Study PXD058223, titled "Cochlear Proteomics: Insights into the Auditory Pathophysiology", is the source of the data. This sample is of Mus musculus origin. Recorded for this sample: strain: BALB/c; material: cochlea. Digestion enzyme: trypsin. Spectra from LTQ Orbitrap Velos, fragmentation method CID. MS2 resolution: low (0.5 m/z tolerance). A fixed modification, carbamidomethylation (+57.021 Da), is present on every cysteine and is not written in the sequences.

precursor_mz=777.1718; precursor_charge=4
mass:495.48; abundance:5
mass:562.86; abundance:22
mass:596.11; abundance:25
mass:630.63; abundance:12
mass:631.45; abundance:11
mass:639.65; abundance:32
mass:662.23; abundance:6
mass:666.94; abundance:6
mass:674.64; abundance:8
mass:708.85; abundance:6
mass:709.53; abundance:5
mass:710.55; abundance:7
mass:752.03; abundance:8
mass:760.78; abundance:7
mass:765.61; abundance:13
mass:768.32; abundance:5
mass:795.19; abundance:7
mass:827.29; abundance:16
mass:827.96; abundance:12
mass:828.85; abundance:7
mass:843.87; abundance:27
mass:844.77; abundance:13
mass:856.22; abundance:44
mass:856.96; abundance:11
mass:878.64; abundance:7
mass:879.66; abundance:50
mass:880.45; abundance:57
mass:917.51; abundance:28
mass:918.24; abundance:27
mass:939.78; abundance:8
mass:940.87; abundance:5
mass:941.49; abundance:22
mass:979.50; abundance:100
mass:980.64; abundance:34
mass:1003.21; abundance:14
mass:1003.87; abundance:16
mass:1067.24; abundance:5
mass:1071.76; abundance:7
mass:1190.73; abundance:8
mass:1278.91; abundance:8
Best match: VADALASAAGHLDDLPGALSALSDLHAHKLR, probability 0.90
Theoretical neutral mass: 3104.6367 Da
Bonds covered: 10 of 30
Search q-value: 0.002
Measured neutral mass: 3104.658 Da
Fragment assignments:
mass:495.48; abundance:5; ann:y8^2+
mass:562.86; abundance:22; ann:y16^3+
mass:596.11; abundance:25; ann:?
mass:630.63; abundance:12; ann:?
mass:631.45; abundance:11; ann:?
mass:639.65; abundance:32; ann:?
mass:662.23; abundance:6; ann:?
mass:666.94; abundance:6; ann:?
mass:674.64; abundance:8; ann:y12^2+
mass:708.85; abundance:6; ann:?
mass:709.53; abundance:5; ann:?
mass:710.55; abundance:7; ann:?
mass:752.03; abundance:8; ann:?
mass:760.78; abundance:7; ann:?
mass:765.61; abundance:13; ann:?
mass:768.32; abundance:5; ann:?
mass:795.19; abundance:7; ann:y15^2+
mass:827.29; abundance:16; ann:b10
mass:827.96; abundance:12; ann:?
mass:828.85; abundance:7; ann:?
mass:843.87; abundance:27; ann:y16^2+
mass:844.77; abundance:13; ann:?
mass:856.22; abundance:44; ann:y25^3+
mass:856.96; abundance:11; ann:?
mass:878.64; abundance:7; ann:?
mass:879.66; abundance:50; ann:?
mass:880.45; abundance:57; ann:b19^2+
mass:917.51; abundance:28; ann:y27^3+
mass:918.24; abundance:27; ann:?
mass:939.78; abundance:8; ann:?
mass:940.87; abundance:5; ann:?
mass:941.49; abundance:22; ann:?
mass:979.50; abundance:100; ann:y29^3+
mass:980.64; abundance:34; ann:?
mass:1003.21; abundance:14; ann:y30^3+
mass:1003.87; abundance:16; ann:?
mass:1067.24; abundance:5; ann:?
mass:1071.76; abundance:7; ann:y20^2+
mass:1190.73; abundance:8; ann:?
mass:1278.91; abundance:8; ann:?